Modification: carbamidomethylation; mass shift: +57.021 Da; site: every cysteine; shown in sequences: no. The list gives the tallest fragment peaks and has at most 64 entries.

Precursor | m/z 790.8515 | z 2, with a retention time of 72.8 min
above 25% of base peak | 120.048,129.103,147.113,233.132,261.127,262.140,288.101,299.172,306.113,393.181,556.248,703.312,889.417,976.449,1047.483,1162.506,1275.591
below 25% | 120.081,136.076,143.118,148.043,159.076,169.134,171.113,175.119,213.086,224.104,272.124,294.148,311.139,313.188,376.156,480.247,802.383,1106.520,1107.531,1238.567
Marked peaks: 147.113 is y1 +K | 262.140 is y2 +D | 393.181 is y3 +M | 556.248 is y4 +Y | 703.312 is y5 +F | 802.383 is y6 +V | 889.417 is y7 +S | 976.449 is y8 +S | 1047.483 is y9 +A | 1162.506 is y10 +D | 1275.591 is y11 +L | 159.076 is b2 +GT | 306.113 is b3 +M(ox) | 129.103 is y1-H2O | 376.156 is y3-NH3 | 288.101 is b3-H2O | 233.132 is internal M(ox)L-CO | 261.127 is internal M(ox)L | 311.139 is internal FY | 120.081 is imm(F) | 136.076 is imm(Y)
Candidates, best first:
  GTM(ox)LDASSVFYMDK (confidence 0.99)
Modified residues: oxidation on M3 | Calculated monoisotopic mass: 1579.6898 Da | Precursor error: -0.9 ppm | Matched intensity: 77% | Bonds covered: 12 of 13 | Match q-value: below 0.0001

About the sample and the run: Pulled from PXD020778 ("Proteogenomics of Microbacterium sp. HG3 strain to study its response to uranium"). The sample was sourced from Microbacterium sp. Sample details: strain: HG3. Cleavage enzyme: trypsin. The instrument used was Q Exactive HF.